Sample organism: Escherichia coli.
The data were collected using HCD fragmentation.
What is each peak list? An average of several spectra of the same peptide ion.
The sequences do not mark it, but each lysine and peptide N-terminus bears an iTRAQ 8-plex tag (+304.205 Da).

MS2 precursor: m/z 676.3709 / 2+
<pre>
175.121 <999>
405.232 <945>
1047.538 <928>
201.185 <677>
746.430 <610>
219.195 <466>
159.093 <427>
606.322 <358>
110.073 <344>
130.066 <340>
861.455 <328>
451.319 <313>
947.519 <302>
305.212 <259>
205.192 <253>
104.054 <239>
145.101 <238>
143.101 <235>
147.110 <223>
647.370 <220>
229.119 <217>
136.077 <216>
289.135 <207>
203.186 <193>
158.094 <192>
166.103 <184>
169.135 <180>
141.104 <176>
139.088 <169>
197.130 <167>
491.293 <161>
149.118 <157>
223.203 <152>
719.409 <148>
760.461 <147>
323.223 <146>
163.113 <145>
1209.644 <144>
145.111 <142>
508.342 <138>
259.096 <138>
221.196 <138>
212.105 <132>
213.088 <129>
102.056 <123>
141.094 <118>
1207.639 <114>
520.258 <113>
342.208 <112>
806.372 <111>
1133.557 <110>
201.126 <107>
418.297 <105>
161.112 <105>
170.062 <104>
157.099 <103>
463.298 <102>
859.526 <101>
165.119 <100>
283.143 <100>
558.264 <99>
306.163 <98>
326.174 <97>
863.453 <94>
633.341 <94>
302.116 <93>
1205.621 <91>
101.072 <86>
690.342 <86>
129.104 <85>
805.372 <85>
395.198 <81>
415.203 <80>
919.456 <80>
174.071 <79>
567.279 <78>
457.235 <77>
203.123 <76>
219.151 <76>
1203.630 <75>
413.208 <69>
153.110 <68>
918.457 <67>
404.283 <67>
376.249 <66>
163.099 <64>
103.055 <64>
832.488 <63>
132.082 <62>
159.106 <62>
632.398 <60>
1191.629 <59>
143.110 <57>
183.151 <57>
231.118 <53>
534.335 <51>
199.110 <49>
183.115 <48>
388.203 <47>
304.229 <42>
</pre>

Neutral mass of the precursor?
In daltons, 1350.727, from (m/z − 1.00728) × 2.

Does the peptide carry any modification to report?
No, there is none to report.

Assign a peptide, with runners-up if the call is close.
WDLLDVMR 0.99

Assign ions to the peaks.
175.121 -> y1 | 306.163 -> y2 | 405.232 -> y3 | 520.258 -> y4 | 633.341 -> y5 | 746.430 -> y6 | 861.455 -> y7 | 491.293 -> b1 | 606.322 -> b2 | 719.409 -> b3 | 832.488 -> b4 | 947.519 -> b5 | 158.094 -> y1-NH3 | 289.135 -> y2-NH3 | 388.203 -> y3-NH3 | 463.298 -> a1 | 342.208 -> internal-DLL | 457.235 -> internal-DLLD | 104.054 -> Imm-M | 159.093 -> Imm-W | 305.212 -> whole tag

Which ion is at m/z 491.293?
The peak at m/z 491.293 is the ion b1, which here means the first residue (W), charge 1+.